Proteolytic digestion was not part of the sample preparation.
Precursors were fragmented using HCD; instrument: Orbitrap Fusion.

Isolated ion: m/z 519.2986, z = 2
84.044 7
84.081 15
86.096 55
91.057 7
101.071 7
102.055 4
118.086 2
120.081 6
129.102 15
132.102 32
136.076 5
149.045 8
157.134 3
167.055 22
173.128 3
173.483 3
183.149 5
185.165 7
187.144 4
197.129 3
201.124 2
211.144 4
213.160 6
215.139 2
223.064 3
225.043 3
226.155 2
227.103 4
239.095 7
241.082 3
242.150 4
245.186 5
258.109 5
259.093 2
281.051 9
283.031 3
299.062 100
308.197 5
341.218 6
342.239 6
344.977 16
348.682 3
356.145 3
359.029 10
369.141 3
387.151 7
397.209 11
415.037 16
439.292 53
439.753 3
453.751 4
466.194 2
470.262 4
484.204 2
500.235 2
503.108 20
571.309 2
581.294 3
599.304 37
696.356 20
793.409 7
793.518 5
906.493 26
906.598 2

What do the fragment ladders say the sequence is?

Charge 2+ and m/z 519.2986 put the neutral mass of the precursor at 1036.583 Da.

y series, C-terminal residue first, counted from water plus a proton (19.018):
y1 132.102: +113.084 = L/I
y2 245.186: +113.084 = L/I
y3 342.239: +97.053 = P
y4 439.292: +97.053 = P
Gap between the last y ion and the whole peptide (MH+): 598.30 = an unresolved gap

With a proton (1.007) as the starting point, the b ladder from the N-terminus reads:
b2 213.160: +212.153 = possibly L/I + V
b3 341.218: +128.058 = Q
b4 470.262: +129.044 = E
b5 599.304: +129.042 = E
b6 696.356: +97.052 = P
b7 793.409: +97.053 = P
b8 906.493: +113.084 = L/I
MH+ - H2O - last b ion: 113.09 = L/I

What the steps support is {212.153}QEEPPLL; they leave the rest open. Each L may be isoleucine.

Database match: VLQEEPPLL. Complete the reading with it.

212.153 Da is VL, whose residues add up to 212.152.
Whole peptide: calculated 1036.580 Da, measured 1036.583.

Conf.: near certain
Ion assignments: y1 at 132.10, y2 at 245.19, y3 at 342.24, y4 at 439.29, b2 at 213.16, b3 at 341.22, b4 at 470.26, b5 at 599.30, b6 at 696.36, b7 at 793.41, b8 at 906.49, b5-H2O at 581.29, a2 at 185.17, a5 at 571.31, int(PL-CO) at 183.15, int(PL) at 211.14, int(EP) at 227.10, int(EE-H2O) at 241.08, int(LQ) at 242.15, int(QE) at 258.11, int(EE) at 259.09, int(PPL) at 308.20, int(EEP) at 356.15, int(QEE-H2O) at 369.14, int(QEE) at 387.15, int(QEEP) at 484.20, int(LQEE) at 500.24, imm E-H2O at 84.04, imm L/I at 86.10, imm Q at 101.07, imm E at 102.06